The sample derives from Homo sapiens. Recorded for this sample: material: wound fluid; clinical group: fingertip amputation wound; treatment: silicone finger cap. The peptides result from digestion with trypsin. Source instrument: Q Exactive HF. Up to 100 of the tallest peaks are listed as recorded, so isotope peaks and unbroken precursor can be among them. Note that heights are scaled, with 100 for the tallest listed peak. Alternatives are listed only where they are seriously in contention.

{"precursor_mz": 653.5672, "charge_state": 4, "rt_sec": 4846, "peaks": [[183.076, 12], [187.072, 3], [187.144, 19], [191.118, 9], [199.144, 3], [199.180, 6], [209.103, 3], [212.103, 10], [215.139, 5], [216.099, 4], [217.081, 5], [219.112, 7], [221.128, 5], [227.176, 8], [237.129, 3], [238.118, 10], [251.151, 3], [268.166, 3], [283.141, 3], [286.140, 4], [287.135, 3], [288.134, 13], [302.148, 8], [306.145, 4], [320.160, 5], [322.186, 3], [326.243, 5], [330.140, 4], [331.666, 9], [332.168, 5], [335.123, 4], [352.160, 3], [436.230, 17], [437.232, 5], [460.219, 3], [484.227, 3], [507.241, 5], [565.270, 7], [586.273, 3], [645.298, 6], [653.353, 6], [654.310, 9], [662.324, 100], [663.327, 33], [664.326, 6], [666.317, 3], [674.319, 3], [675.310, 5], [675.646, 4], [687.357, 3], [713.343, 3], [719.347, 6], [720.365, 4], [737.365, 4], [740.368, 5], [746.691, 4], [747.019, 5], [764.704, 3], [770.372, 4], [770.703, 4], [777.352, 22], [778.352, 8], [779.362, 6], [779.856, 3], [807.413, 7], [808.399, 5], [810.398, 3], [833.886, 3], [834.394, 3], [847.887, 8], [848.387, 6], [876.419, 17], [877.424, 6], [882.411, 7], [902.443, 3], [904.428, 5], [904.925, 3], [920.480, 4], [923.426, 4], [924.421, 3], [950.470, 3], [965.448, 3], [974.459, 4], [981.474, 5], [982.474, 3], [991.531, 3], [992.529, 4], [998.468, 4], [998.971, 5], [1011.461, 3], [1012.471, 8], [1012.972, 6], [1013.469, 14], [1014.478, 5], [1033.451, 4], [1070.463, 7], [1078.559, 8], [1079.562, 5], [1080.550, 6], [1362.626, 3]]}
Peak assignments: none made
Call: no peptide assigned